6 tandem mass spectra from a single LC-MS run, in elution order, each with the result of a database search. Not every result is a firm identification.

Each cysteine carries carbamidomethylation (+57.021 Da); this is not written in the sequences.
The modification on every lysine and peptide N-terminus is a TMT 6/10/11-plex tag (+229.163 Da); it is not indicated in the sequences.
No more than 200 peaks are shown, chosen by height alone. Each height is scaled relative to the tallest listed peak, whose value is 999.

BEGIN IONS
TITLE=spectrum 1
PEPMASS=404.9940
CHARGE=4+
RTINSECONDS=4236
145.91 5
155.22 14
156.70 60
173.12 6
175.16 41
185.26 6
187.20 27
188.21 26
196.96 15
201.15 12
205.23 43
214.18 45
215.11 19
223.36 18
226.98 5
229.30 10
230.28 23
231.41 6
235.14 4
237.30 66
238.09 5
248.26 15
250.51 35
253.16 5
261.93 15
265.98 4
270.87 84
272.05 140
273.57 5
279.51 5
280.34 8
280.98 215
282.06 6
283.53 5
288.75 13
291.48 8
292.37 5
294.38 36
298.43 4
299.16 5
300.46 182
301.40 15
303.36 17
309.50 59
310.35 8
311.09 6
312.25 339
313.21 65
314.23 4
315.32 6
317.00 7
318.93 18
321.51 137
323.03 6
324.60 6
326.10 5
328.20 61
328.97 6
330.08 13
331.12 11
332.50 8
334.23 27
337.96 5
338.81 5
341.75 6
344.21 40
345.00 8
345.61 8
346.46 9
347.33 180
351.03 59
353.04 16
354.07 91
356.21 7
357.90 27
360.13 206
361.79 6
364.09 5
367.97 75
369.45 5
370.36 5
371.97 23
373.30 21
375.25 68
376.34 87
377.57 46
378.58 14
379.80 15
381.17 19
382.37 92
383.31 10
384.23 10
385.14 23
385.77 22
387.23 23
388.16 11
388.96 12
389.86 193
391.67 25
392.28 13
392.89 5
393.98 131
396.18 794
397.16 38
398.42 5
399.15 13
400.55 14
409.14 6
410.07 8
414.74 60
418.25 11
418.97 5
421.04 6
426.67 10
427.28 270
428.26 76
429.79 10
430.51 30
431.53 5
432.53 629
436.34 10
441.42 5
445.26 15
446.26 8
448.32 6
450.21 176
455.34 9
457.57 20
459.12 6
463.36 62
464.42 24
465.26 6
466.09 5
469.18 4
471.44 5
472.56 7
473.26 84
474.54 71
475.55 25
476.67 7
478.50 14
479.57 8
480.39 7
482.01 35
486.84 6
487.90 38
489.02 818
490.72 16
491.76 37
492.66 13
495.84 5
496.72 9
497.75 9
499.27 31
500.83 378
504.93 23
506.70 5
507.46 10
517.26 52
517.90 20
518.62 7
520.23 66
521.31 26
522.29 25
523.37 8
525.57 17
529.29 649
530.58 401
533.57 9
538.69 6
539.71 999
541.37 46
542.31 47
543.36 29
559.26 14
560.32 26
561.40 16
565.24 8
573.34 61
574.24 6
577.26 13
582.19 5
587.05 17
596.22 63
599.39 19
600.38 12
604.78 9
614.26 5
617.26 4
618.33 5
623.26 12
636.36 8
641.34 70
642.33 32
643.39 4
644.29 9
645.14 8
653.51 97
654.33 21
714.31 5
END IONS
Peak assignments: 539.71 b5 2+, 489.02 b4 2+, 432.53 b3 2+, 530.58 b5-H2O 2+, 312.25 y2, 427.28 y3, 321.51 y5 2+, 653.51 b7 2+, 270.87 y4 2+, 428.26 y3 isotope, 641.34 y5, 175.16 y1, 642.33 y5 isotope
Peptide matches: {"KFQ(+0.98)ITIDHR": "95%"}
Explained intensity: 37%
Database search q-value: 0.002
Species: Paratrimastix pyriformis

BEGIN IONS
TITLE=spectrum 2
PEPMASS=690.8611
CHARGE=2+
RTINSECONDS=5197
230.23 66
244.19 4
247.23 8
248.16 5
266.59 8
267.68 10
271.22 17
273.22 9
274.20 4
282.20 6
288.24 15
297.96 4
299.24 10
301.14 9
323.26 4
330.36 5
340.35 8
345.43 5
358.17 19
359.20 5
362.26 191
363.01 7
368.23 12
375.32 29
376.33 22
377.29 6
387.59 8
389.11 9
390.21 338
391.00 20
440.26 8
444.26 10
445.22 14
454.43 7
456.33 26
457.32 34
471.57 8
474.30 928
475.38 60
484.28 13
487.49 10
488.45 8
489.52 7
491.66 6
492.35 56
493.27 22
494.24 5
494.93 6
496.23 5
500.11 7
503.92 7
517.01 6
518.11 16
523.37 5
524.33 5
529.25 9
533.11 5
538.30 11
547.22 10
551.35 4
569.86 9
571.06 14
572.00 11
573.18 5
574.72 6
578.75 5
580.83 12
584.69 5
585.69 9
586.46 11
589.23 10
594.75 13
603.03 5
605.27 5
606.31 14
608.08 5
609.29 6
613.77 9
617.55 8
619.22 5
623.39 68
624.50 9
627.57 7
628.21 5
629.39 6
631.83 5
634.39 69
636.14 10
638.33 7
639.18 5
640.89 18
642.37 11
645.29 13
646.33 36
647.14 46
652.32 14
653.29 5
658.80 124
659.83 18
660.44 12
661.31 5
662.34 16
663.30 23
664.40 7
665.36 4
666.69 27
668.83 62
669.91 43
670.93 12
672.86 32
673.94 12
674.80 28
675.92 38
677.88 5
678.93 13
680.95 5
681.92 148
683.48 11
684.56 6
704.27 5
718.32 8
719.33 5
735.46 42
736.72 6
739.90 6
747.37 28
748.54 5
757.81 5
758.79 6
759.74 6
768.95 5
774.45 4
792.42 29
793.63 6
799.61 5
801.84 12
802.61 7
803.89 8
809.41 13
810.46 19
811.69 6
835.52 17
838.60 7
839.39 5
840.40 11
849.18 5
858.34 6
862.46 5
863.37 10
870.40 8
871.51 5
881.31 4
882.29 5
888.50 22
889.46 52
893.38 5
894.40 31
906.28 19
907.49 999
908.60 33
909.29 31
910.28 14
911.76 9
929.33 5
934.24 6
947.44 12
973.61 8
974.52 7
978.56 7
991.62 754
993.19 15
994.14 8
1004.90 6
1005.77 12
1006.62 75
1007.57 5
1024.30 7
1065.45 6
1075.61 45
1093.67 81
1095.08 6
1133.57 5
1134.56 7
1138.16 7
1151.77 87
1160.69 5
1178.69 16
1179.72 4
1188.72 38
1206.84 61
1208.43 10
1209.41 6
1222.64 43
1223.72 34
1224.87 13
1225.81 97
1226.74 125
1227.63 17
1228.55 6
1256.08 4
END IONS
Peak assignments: 907.49 b6, 474.30 y4, 991.62 y9, 390.21 b1, 362.26 a1, 681.92 precursor-H2O 2+, 1093.67 b8, 1006.62 b7, 634.39 b3, 1206.84 b9, 475.38 y4 isotope, 889.46 b6-H2O, 1075.61 b8-H2O, 735.46 b4, 1188.72 b9-H2O, 646.33 y6, 457.32 y4-NH3, 908.60 b6 isotope, 894.40 y8, 792.42 b5, 375.32 y3, 747.37 y7, 456.33 y4-H2O, 1007.57 b7 isotope, 748.54 y7 isotope
Peptide matches: {"CPFTGN(+0.98)VSIR": "99%"}
Explained intensity: 63%
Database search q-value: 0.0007
Species: Paratrimastix pyriformis

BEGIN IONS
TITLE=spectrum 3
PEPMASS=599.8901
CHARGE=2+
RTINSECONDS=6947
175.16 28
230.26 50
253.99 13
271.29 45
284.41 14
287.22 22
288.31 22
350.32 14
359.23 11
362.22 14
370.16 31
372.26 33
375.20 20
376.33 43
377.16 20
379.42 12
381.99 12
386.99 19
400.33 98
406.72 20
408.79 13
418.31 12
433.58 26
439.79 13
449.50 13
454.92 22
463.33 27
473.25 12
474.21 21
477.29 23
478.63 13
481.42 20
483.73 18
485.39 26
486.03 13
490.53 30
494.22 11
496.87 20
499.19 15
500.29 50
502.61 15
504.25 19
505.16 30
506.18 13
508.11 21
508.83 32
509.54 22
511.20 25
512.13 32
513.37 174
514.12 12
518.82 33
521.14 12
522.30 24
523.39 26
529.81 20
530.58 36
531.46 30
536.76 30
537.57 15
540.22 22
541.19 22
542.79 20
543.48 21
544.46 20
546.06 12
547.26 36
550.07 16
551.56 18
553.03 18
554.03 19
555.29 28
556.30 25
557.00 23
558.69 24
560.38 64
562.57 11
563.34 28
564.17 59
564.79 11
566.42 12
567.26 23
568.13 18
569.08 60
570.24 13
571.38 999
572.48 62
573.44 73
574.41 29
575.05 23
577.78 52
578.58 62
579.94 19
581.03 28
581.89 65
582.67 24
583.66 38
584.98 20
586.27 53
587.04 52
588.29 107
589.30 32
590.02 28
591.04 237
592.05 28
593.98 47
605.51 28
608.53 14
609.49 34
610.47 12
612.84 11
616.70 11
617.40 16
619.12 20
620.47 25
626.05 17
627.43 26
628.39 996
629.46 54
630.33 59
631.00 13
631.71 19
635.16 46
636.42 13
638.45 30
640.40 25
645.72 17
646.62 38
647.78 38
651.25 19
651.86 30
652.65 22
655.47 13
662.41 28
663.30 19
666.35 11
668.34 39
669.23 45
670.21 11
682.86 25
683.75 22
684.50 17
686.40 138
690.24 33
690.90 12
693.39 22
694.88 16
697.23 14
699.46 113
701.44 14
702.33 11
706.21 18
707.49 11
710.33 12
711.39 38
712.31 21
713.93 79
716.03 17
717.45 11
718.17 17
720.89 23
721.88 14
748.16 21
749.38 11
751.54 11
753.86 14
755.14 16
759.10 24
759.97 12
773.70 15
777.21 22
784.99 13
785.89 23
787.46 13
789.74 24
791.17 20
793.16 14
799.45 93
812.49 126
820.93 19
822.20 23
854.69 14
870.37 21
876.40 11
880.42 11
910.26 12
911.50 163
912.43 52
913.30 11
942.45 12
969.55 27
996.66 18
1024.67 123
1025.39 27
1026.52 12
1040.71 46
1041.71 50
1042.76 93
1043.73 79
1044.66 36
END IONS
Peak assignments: 571.38 y5, 628.39 b4, 591.04 precursor-H2O 2+, 513.37 b3, 911.50 b7, 686.40 y6, 812.49 b6, 1024.67 b8, 699.46 b5, 400.33 b2, 799.45 y7, 572.48 y5 isotope, 629.46 b4 isotope, 912.43 b7 isotope, 372.26 a2, 175.16 y1, 485.39 a3, 287.22 b1
Peptide matches: {"GLLN(+0.98)AIVIR": "98%"}
Explained intensity: 44%
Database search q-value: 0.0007
Species: Paratrimastix pyriformis

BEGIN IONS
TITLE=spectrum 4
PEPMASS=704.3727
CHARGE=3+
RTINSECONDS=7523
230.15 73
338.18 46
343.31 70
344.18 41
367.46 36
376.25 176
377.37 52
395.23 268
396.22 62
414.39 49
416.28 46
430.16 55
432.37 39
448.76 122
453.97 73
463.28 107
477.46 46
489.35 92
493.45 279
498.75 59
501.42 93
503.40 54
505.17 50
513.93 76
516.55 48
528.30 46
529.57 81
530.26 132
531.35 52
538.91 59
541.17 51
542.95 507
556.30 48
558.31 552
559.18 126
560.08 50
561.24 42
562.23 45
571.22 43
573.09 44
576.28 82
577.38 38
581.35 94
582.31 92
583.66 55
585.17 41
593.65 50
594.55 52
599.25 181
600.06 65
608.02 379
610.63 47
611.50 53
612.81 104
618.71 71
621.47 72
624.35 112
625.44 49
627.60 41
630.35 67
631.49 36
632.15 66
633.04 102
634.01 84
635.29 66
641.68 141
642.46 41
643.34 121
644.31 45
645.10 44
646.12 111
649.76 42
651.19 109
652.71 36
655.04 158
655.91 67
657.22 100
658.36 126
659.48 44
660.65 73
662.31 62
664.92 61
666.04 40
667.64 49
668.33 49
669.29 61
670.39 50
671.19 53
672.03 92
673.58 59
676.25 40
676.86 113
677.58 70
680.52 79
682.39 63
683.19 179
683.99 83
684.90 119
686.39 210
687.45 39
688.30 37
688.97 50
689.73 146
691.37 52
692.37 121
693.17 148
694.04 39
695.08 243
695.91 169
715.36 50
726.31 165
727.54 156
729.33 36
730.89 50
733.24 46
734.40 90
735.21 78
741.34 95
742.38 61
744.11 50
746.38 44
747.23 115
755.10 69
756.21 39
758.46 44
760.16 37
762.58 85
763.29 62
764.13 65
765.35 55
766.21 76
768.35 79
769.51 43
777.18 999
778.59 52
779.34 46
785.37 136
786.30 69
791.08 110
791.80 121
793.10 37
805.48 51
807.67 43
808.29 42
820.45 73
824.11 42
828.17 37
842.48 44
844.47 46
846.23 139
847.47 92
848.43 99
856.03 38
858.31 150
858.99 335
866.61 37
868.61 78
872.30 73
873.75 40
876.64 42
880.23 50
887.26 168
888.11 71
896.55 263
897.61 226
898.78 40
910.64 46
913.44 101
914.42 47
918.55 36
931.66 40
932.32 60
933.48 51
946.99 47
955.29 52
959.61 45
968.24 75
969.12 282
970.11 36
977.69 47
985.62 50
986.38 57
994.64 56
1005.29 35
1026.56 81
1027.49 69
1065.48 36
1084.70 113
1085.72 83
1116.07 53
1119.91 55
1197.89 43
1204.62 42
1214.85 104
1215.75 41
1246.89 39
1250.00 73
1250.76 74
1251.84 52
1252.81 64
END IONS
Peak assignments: 777.18 b12 2+, 558.31 y4, 542.95 b8 2+, 395.23 y3, 599.25 b9 2+, 887.26 b14 2+, 785.37 y6, 559.18 y4 isotope, 1084.70 b8, 913.44 y7, 657.22 y5, 848.43 y14 2+, 1085.72 b8 isotope, 1026.56 y8, 786.30 y6 isotope, 396.22 y3 isotope, 914.42 y7 isotope, 416.28 b2, 338.18 y2
Peptide matches: {"DAPTEELVLQQVYGYR isolated at M+1": "90%"}
Explained intensity: 21%
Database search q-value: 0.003
Species: Paratrimastix pyriformis

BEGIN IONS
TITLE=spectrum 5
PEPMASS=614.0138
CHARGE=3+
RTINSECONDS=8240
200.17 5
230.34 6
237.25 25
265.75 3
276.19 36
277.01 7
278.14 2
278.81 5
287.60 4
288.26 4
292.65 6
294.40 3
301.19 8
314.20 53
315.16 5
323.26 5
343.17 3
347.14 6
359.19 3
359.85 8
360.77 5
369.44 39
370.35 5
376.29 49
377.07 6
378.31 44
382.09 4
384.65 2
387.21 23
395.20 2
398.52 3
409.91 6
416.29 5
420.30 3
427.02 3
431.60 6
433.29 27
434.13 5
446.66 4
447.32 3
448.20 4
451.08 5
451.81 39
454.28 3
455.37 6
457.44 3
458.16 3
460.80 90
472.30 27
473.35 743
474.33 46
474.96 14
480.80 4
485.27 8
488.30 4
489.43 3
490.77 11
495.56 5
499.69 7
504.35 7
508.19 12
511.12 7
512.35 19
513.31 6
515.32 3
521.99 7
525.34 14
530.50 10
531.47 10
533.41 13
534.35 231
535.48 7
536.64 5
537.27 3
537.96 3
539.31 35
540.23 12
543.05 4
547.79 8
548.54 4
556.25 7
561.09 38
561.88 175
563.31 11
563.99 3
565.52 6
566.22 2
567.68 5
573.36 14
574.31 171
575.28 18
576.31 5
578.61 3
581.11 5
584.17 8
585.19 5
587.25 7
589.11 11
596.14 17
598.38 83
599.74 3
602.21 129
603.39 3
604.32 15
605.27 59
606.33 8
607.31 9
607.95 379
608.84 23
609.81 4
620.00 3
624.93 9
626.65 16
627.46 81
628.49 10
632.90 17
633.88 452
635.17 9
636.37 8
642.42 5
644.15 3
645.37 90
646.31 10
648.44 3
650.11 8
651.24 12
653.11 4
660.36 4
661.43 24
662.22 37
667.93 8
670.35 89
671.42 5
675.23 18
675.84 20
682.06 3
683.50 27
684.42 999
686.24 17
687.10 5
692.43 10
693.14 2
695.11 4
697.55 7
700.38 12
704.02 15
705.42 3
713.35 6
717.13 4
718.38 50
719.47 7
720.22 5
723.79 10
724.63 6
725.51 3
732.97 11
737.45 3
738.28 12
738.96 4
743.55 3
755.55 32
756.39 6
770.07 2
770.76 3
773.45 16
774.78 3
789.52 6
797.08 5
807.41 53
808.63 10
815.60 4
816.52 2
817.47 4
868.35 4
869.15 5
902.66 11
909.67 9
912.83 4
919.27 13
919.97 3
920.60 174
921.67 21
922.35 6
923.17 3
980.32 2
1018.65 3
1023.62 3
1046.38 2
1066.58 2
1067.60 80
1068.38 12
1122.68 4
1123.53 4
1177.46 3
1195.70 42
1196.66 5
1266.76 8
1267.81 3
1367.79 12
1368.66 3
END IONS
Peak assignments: 684.42 b10 2+, 473.35 y2, 633.88 b9 2+, 607.95 precursor-H2O 3+, 534.35 b7 2+, 920.60 y6 or b6, 574.31 y3, 645.37 y4, 460.80 y6 2+ or b6 2+, 598.38 b8 2+, 627.46 y4-H2O, 1067.60 b7, 807.41 b5, 376.29 y1, 474.33 y2 isotope, 1195.70 b8, 755.55 y5-H2O, 237.25 y2 2+, 387.21 y5 2+, 575.28 y3 isotope, 646.31 y4 isotope, 628.49 y4-H2O isotope, 756.39 y5-H2O isotope, 1196.66 b8 isotope
Peptide matches: {"SVFEN(+0.98)LFQATPK": "98%"}
Explained intensity: 66%
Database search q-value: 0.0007

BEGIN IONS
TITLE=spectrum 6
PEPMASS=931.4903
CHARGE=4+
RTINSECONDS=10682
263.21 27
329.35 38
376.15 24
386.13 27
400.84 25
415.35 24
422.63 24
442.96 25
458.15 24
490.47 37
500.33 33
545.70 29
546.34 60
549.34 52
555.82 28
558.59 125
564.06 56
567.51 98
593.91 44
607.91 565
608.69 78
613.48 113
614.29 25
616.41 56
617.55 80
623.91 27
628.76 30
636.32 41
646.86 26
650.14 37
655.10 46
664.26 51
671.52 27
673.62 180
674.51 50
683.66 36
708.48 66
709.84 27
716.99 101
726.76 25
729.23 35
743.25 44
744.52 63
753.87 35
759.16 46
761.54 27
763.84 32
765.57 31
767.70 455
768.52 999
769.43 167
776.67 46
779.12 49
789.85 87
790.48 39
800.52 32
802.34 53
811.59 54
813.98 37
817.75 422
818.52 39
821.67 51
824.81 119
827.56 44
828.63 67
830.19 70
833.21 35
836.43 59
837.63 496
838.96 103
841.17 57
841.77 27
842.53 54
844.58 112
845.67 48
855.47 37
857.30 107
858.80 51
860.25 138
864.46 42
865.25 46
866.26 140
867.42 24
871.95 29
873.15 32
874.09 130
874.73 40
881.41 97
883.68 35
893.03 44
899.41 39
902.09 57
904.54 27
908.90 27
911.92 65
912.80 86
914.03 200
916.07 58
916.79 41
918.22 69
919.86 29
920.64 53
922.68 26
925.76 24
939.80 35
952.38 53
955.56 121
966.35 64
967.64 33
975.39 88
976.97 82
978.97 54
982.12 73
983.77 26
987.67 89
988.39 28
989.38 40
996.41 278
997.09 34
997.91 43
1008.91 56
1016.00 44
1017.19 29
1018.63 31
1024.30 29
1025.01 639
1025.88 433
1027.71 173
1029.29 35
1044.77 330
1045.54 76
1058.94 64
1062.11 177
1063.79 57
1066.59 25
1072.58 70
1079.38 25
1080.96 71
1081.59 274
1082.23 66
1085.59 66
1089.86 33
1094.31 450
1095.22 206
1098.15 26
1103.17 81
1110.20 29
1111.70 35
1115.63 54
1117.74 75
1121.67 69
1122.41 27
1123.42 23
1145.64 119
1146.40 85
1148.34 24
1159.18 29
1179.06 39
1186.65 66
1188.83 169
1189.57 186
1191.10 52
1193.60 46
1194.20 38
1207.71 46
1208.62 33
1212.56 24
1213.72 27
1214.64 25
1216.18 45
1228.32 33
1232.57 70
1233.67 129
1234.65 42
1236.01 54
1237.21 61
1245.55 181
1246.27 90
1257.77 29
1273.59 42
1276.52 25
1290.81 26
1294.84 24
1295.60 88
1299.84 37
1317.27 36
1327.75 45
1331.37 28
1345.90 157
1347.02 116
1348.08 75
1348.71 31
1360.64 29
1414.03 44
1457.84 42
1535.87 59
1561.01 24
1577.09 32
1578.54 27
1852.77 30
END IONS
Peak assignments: 1025.01 y18 2+, 837.63 b14 2+, 1094.31 b19 2+, 817.75 y14 2+, 1044.77 b18 2+, 996.41 y17 2+, 1245.55 y22 2+, 673.62 b11 2+, 1188.83 y21 2+, 874.09 y15 2+, 613.48 b4, 844.58 b6, 716.99 b12 2+, 567.51 b9 2+, 975.39 b7, 1232.57 b10, 845.67 b6 isotope, 500.33 b3, 614.29 b4 isotope
Peptide matches: {"QAAIACMGTVISQLGDELVPEVHACLPTLLER isolated at M+2": "75%"}

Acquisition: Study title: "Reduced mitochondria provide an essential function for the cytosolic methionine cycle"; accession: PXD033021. Sample from Paratrimastix pyriformis. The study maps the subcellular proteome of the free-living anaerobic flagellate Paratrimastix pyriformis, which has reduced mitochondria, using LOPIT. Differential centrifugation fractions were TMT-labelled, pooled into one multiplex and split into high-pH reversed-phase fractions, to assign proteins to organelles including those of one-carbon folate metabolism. The sample: material: cells; tmt channels: differential centrifugation subcellular fractions (LOPIT). Proteolytic enzyme: trypsin. Mass spectrometer Orbitrap Fusion, fragmentation CID. Fragment m/z values are accurate only to about 0.5.